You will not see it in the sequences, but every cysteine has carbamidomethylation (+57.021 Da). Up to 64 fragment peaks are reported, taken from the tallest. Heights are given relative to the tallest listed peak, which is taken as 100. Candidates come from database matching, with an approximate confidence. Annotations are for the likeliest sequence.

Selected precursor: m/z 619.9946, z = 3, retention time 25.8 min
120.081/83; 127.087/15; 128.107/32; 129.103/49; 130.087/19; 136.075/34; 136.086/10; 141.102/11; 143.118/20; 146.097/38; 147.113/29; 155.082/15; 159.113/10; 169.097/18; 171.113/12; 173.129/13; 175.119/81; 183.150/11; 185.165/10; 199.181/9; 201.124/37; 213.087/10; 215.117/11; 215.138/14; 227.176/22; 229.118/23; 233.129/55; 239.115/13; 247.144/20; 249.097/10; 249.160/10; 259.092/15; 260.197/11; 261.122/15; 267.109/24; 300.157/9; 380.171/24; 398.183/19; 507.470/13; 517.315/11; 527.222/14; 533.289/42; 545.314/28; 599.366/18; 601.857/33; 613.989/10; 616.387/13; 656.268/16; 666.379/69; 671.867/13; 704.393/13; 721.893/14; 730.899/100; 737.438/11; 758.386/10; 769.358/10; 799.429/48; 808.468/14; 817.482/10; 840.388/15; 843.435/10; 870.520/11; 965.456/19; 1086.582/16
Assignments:
175.119  y1 +R
616.387  y5
545.314  y10^2
601.857  y11^2 +I
666.379  y12^2 +E
730.899  y13^2 +E
799.429  y14^2 +H
533.289  y14^3
261.122  b2 +[Delta:H(2)C(2)]-FS
398.183  b3 +H
527.222  b4 +E
656.268  b5 +E
769.358  b6 +I
840.388  b7 +A
599.366  y5-NH3
870.520  y8-NH3
721.893  y13-H2O^2
380.171  b3-H2O
146.097  a1
233.129  a2
613.989  precursor-H2O^3
173.129  int TV-CO
201.124  int TV
239.115  int HE-CO
249.097  int HE-H2O
259.092  int EE
267.109  int HE
120.081  F immonium
Call: [Delta:H(2)C(2)]-FSHEEIAMATVTALRR, favoured
Observed mass: 1856.962 Da

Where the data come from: Species sampled: Homo sapiens. The sample: strain: Panc-1; material: pancreatic ductal adenocarcinoma cells; treatment: pull-down with bait Flag-PAI-1; extract: anti-Flag immunoprecipitate. Protein digestion was performed with trypsin. Recorded with HCD fragmentation (instrument: Q Exactive Plus).